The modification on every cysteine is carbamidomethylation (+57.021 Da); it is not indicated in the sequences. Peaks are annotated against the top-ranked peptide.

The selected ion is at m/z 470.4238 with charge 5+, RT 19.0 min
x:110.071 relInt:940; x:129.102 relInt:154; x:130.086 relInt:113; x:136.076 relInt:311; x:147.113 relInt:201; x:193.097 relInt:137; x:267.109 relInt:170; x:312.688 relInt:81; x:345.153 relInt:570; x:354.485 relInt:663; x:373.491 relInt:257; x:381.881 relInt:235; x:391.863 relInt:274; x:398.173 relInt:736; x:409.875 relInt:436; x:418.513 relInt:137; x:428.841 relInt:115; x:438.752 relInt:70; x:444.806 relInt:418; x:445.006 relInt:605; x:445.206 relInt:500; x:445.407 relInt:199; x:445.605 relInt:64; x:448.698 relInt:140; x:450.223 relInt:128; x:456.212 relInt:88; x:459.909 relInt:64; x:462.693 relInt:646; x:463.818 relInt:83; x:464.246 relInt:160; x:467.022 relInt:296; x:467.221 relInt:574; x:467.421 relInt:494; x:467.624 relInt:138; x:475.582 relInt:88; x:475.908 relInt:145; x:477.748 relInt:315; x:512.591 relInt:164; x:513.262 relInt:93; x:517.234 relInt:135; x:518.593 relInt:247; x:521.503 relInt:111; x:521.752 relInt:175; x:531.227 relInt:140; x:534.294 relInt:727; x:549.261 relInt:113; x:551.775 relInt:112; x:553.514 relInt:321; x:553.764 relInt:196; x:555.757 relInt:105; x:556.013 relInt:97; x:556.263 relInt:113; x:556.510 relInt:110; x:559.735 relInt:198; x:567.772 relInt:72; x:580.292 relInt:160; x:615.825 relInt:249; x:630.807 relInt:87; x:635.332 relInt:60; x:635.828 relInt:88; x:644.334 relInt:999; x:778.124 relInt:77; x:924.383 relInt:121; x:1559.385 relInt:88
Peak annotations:
147.11: y1 +K
477.75: y7++
534.29: y8++ +I
615.83: y9++ +Y
644.33: y10++ +G
475.58: y11+++ +H
518.59: y12+++ +E
267.11: b2 +HE
398.17: b6++
924.38: b7 +E
462.69: b7++
531.23: b8++ +H
354.49: b8+++
559.74: b9++ +G
373.49: b9+++
129.10: y1-H2O
130.09: y1-NH3
635.33: y10-H2O++
635.83: y10-NH3++
467.02: precursor-NH3^5
110.07: Imm-H
136.08: Imm-Y
467.22: precursor-NH3^5 iso1
467.42: precursor-NH3^5 iso2
467.62: precursor-NH3^5 iso3
Top candidate: HEERQDEHGYISRCFTRK
Match probability: 0.90
Also possible: none
Modifications: only the fixed ones
Error: -2.1 ppm
Explained intensity: 56%
Protein: Heat shock protein beta-1 (HSPB1, P04792)
Protein's organism: Homo sapiens
Residues the ladder does not order: H1-E2, E3-D6, S12-R17

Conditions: Species: Homo sapiens. Protease for the digest: trypsin. The spectra were recorded with HCD fragmentation.